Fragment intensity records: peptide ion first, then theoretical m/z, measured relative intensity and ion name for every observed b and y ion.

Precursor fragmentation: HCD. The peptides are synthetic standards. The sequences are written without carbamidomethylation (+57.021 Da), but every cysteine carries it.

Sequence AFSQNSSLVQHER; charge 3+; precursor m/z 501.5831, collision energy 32
175.1190 179 y1
219.1128 495 b2
221.1139 40 y3^2
285.1432 19 y4^2
304.1616 204 y2
306.1448 64 b3
334.6774 95 y5^2
391.2194 82 y6^2
434.2034 7 b4
434.7354 130 y7^2
441.2205 525 y3
478.2514 276 y8^2
535.2729 538 y9^2
548.2463 8 b5
569.2791 889 y4
599.3022 163 y10^2
642.8182 999 y11^2
668.3475 662 y5
716.3524 77 y12^2
722.3104 7 b7
781.4315 297 y6
835.3945 6 b8
868.4636 381 y7
955.4955 300 y8
1069.5385 474 y9

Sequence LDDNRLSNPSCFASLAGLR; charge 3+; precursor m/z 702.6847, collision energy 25
175.1190 78 y1
229.1183 92 b2
288.2030 33 y2
308.6925 23 y6^2
345.2245 257 y3
416.2616 436 y4
458.1881 21 b4
464.7278 159 b8^2
497.7606 131 y9^2
513.2542 113 b9^2
529.3456 280 y5
541.2766 17 y10^2
556.7702 228 b10^2
589.8030 793 y11^2
614.2892 82 b5
616.3777 915 y6
636.7855 196 b11^2
646.8244 64 y12^2
687.4148 919 y7
710.3197 156 b12^2
727.3734 98 b6
745.8383 162 b13^2
789.3543 55 b14^2
814.4053 212 b7
824.9330 44 y15^2
834.4832 791 y8
881.9545 106 y16^2
928.4483 999 b8
939.4680 260 y17^2
994.5139 687 y9
996.9814 220 y18^2
1081.5459 140 y10
1112.5331 175 b10
1178.5986 110 y11
1272.5637 103 b11
1292.6416 21 y12

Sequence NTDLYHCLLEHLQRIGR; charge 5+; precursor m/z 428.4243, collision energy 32
175.1190 190 y1
216.0979 46 b2
232.1404 60 y2
293.8472 253 y7^3
315.1957 161 y5^2
336.8614 38 y8^3
345.2245 81 y3
371.7378 506 y6^2
374.5561 150 y9^3
412.2508 50 y10^3
440.2672 884 y7^2
465.5944 262 y11^3
504.7885 873 y8^2
511.2807 999 y12^3
561.3306 883 y9^2
565.6351 163 y13^3
617.8726 388 y10^2
697.8879 953 y11^2
766.4174 111 y12^2
847.9490 34 y13^2

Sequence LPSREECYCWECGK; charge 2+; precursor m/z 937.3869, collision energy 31
147.1128 125 y1
204.1343 363 y2
298.1761 35 b3
364.1649 999 y3
454.2773 64 b4
493.2075 301 y4
598.2472 54 b9^2
679.2868 252 y5
691.2868 50 b10^2
712.3624 179 b6
755.8081 104 b11^2
832.3185 80 y12^2
835.8234 53 b12^2
839.3174 225 y6
880.8449 346 y13^2
1002.3808 77 y7
1035.4564 255 b8
1162.4115 88 y8
1195.4871 365 b9
1381.5664 280 b10
1420.4966 39 y10
1510.6090 624 b11
1663.6298 36 y12
1670.6396 113 b12
1727.6611 94 b13

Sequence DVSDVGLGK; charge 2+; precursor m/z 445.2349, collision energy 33
147.1128 116 y1
204.1343 352 y2
215.1026 224 b2
302.1347 56 b3
317.2183 158 y3
374.2398 355 y4
417.1616 18 b4
473.3082 363 y5
588.3351 127 y6
675.3672 999 y7

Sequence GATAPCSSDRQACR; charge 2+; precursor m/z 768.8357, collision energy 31
175.1190 791 y1
230.1135 882 b3
301.1506 336 b4
534.2453 508 y4
618.7640 900 y10^2
654.2826 363 y11^2
690.3464 999 y5
704.8065 249 y12^2
847.3251 224 b9
1362.5525 265 b13